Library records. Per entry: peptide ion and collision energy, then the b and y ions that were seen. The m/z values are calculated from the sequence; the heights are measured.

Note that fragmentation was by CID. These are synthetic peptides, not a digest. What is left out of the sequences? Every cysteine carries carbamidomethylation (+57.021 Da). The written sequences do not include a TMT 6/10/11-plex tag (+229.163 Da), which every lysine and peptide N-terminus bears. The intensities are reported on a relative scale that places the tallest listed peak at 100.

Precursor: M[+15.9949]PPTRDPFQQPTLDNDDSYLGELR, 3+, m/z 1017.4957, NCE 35
377.206	13	b1
472.247	20	b6²⁺
722.366	20	b10²⁺
804.381	13	y14²⁺
837.446	60	y7
877.958	7	b13²⁺
935.472	60	b14²⁺
952.473	33	y8
1050.007	27	b16²⁺
1067.500	7	y9
1107.520	53	b17²⁺
1181.543	47	y10
1232.568	7	b19²⁺
1289.114	13	y22²⁺
1296.570	13	y11
1337.641	100	y23²⁺
1382.142	27	b22²⁺
1607.755	20	y14

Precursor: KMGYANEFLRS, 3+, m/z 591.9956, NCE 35
294.218	8	b1²⁺
359.738	6	b2²⁺
375.235	3	y3
388.249	10	b3²⁺
418.717	1	y7²⁺
469.780	20	b4²⁺
505.299	20	b5²⁺
522.303	24	y4
528.759	1	y9²⁺
562.320	20	b6²⁺
626.842	100	b7²⁺
651.346	3	y5
700.376	66	b8²⁺
756.918	20	b9²⁺
765.389	20	y6
836.426	10	y7
999.489	3	y8
1056.511	7	y9
1187.551	6	y10

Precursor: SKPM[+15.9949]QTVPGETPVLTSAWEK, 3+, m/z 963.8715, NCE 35
337.734	2	b2²⁺
376.276	23	y1
459.778	3	b4²⁺
475.761	2	y6²⁺
505.318	12	y2
523.807	6	b5²⁺
574.331	26	b6²⁺
581.837	3	y8²⁺
623.865	100	b7²⁺
630.363	8	y9²⁺
672.391	6	b8²⁺
674.460	9	b2
680.887	3	y10²⁺
691.398	27	y3
700.902	8	b9²⁺
745.409	5	y11²⁺
762.435	17	y4
765.424	26	b10²⁺
773.919	3	y12²⁺
815.947	33	b11²⁺
822.446	62	y13²⁺
849.467	30	y5
864.474	12	b12²⁺
871.980	8	y14²⁺
914.008	35	b13²⁺
918.548	12	b4
950.514	26	y6
970.550	8	b14²⁺
986.533	2	y16²⁺
1021.074	9	b15²⁺
1060.051	5	y17²⁺
1063.599	20	y7
1064.590	14	b16²⁺
1100.108	9	b17²⁺
1108.577	5	y18²⁺
1147.655	9	b6
1162.667	6	y8
1193.148	6	b18²⁺
1246.723	55	b7
1257.669	14	b19²⁺
1259.720	55	y9
1287.206	2	y19²⁺
1343.776	2	b8
1360.767	15	y10
1400.797	2	b9
1489.810	3	y11
1529.840	5	b10
1546.831	3	y12
1630.887	8	b11
1643.884	55	y13
1742.953	2	y14

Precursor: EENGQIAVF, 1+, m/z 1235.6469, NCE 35
488.255	4	b2
602.298	4	b3
659.320	5	b4
787.378	42	b5
900.462	47	b6
971.500	80	b7
1070.568	100	b8

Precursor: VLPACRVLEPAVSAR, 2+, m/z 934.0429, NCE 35
329.239	14	b1
333.188	1	y3
432.257	3	y4
442.323	23	b2
503.294	2	y5
539.375	5	b3
600.346	100	y6
610.413	2	b4
629.340	1	y11²⁺
634.373	8	b9²⁺
664.859	2	y12²⁺
682.900	3	b10²⁺
713.385	12	y13²⁺
718.418	12	b11²⁺
729.389	2	y7
767.952	11	b12²⁺
769.927	1	y14²⁺
770.443	10	b5
811.469	12	b13²⁺
842.473	8	y8
846.987	14	b14²⁺
926.544	37	b6
941.541	9	y9
1025.613	3	b7
1097.643	1	y10
1138.697	9	b8
1257.673	2	y11
1267.739	95	b9
1328.710	6	y12
1425.763	5	y13
1435.829	3	b11
1534.898	2	b12
1538.847	2	y14
1692.967	16	b14

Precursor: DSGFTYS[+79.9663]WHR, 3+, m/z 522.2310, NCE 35
489.251	100	b3
498.257	1	y3
636.319	3	b4
737.367	1	b5

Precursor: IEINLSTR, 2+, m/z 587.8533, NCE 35
175.119	10	y1
276.167	5	y2
343.254	43	b1
363.199	7	y3
416.730	5	y7²⁺
472.297	100	b2
476.283	37	y4
699.424	74	b4
703.410	69	y6
812.508	63	b5
832.452	96	y7
899.540	38	b6
1000.588	27	b7

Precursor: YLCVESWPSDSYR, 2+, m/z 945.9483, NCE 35
338.182	3	y2
393.234	41	b1
425.214	89	y3
506.318	36	b2
540.241	7	y4
627.273	5	y5
666.348	51	b3
724.326	94	y6
749.835	1	y12²⁺
765.417	36	b4
894.459	100	b5
910.405	30	y7
981.491	66	b6
997.437	90	y8
1126.480	49	y9
1167.571	47	b7
1225.548	31	y10
1264.623	1	b8
1351.655	5	b9
1385.579	55	y11
1466.682	65	b10
1498.663	50	y12
1553.714	4	b11
1716.778	9	b12

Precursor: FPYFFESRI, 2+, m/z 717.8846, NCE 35
375.235	35	y3
377.239	41	b1
474.291	1	b2
504.278	2	y4
529.769	1	y8²⁺
637.355	9	b3
651.346	6	y5
652.337	31	b8²⁺
784.423	17	b4
798.414	5	y6
931.492	12	b5
961.478	4	y7
1058.531	100	y8
1060.534	65	b6
1147.566	4	b7

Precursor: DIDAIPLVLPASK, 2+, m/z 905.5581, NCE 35
345.197	7	b1
376.276	3	y1
458.281	5	b2
463.308	6	y2
534.345	2	y3
573.308	49	b3
631.398	59	y4
644.345	62	b4
744.482	29	y5
757.429	100	b5
843.550	8	y6
854.482	2	b6
956.634	3	y7
967.566	8	b7
1053.687	97	y8
1066.635	17	b8
1166.771	7	y9
1179.719	17	b9
1237.808	20	y10
1352.835	4	y11
1465.919	2	y12

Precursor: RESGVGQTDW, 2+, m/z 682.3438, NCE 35
386.271	1	b1
472.262	3	b7²⁺
515.314	1	b2
522.785	4	b8²⁺
580.299	100	b9²⁺
659.367	2	b4
758.436	2	b5
815.457	1	b6
943.516	2	b7

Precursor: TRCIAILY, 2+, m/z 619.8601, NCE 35
182.081	2	y1
295.165	10	y2
380.720	5	b4²⁺
408.249	6	y3
416.239	22	b5²⁺
454.755	2	y7²⁺
472.781	97	b6²⁺
479.286	2	y4
487.319	4	b2
529.323	100	b7²⁺
592.370	9	y5
760.434	2	b4
831.471	14	b5
908.502	1	y7
944.555	34	b6
1057.639	7	b7